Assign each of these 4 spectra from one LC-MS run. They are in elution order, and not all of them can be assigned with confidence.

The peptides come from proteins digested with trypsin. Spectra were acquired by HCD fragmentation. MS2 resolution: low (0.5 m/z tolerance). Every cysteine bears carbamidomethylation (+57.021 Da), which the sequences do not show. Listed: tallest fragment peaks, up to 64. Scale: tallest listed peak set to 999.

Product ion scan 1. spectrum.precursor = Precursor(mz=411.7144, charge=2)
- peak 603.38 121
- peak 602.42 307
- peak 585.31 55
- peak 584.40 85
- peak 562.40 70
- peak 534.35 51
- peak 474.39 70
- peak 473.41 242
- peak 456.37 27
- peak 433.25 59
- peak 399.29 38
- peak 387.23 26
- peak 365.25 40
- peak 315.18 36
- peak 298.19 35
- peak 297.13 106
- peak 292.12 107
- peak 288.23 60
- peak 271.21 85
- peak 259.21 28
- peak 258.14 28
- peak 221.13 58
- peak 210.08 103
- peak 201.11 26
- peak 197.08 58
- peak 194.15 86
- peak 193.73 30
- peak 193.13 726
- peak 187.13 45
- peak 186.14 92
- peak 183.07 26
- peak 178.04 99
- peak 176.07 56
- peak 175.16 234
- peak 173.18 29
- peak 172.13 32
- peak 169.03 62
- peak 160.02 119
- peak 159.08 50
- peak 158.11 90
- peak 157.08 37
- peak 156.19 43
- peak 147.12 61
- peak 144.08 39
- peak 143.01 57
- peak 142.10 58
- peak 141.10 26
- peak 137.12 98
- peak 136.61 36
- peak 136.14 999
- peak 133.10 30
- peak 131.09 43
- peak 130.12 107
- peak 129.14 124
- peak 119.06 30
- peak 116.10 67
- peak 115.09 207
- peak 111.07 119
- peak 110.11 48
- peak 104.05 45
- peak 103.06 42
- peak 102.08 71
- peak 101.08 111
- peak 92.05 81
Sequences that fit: no peptide assigned
Precursor neutral mass: 821.414 Da

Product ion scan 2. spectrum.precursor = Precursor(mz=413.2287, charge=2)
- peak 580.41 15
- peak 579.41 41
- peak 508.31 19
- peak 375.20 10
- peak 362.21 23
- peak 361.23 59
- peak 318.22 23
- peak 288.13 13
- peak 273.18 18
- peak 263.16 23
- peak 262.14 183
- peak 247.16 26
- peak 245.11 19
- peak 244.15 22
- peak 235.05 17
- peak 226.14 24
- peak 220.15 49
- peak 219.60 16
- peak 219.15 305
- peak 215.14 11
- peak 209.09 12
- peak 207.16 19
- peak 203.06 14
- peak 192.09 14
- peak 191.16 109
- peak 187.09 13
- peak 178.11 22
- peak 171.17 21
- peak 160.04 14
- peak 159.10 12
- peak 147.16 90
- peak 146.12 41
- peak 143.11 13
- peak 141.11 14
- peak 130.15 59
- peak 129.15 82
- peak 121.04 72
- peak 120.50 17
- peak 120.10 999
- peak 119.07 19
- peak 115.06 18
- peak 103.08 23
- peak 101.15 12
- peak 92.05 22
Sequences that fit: {"FVGFLDK": 0.60}
Precursor neutral mass: 824.443 Da
Peak assignments: 147.16 is y1, 262.14 is y2, 579.41 is y5, 247.16 is b2, 129.15 is y1-H2O, 244.15 is y2-H2O, 219.15 is a2, 580.41 is y5+i

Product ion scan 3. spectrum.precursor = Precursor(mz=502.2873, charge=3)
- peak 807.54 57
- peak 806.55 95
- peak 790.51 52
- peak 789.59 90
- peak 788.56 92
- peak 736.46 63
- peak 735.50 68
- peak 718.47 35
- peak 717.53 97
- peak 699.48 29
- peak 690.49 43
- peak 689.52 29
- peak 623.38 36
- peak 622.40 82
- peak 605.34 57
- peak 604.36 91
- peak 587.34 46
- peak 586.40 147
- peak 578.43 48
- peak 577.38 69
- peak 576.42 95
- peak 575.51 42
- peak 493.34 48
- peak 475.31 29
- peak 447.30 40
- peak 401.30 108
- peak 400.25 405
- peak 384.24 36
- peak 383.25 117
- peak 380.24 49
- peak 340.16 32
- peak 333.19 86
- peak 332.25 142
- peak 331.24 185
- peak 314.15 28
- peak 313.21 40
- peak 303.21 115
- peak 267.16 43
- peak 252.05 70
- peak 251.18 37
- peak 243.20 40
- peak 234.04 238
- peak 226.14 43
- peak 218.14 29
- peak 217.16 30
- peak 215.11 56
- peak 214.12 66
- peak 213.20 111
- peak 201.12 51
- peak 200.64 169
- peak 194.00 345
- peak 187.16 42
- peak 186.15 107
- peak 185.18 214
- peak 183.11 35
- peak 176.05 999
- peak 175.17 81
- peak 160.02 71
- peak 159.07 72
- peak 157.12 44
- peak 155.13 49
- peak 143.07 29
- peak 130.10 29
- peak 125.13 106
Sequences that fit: {"ELLHELALSVPGAR": 0.99}
Modifications: none
Error: -0.6 ppm
Share of listed intensity explained: 33%
Precursor neutral mass: 1503.840 Da
Order not shown by the fragments: E1-L2, S9-V10, G12-A13
Peak assignments: 175.17 is y1, 303.21 is y3, 400.25 is y4, 200.64 is y4²⁺, 586.40 is y6, 699.48 is y7, 575.51 is y11²⁺, 243.20 is b2, 493.34 is b4, 622.40 is b5, 735.50 is b6, 806.55 is b7, 157.12 is y1-H2O, 383.25 is y4-NH3, 475.31 is b4-H2O, 604.36 is b5-H2O, 717.53 is b6-H2O, 384.24 is y4-NH3+i, 401.30 is y4+i, 587.34 is y6+i, 623.38 is b5+i, 718.47 is b6-H2O+i, 807.54 is b7+i

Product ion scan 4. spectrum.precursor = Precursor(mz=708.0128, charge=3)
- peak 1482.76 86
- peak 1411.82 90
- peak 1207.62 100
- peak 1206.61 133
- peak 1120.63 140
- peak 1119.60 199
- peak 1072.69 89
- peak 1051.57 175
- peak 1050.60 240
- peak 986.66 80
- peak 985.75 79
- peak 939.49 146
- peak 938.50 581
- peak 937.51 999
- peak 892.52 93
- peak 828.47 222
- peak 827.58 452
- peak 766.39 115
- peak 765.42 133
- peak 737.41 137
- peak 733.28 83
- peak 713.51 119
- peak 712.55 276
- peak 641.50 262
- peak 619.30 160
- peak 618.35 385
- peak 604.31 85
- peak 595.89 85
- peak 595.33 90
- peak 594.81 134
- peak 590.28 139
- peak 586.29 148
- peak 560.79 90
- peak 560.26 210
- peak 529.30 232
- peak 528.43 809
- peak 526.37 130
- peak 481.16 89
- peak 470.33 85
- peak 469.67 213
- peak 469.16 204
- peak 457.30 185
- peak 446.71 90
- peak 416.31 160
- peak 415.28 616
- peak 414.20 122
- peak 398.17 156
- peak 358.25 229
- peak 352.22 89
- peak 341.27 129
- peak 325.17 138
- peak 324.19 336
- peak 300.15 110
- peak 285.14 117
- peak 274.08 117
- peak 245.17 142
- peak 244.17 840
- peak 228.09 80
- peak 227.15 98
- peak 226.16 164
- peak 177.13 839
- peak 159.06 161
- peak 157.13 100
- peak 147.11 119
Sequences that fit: {"GTKEM(ox)AVQYDVEDLGQPPK via the M+1 peak": 0.90}
Modifications: oxidation on M5
Share of listed intensity explained: 19%
Precursor neutral mass: 2121.017 Da (M+1 peak)
Order not shown by the fragments: G1-T2, K3-V7, Q8-D13
Peak assignments: 147.11 is y1, 244.17 is y2, 341.27 is y3, 469.16 is y4, 526.37 is y5, 159.06 is b2, 733.28 is b7, 1482.76 is b13, 226.16 is y2-H2O, 324.19 is y3-NH3, 737.41 is y7-NH3, 398.17 is b4-H2O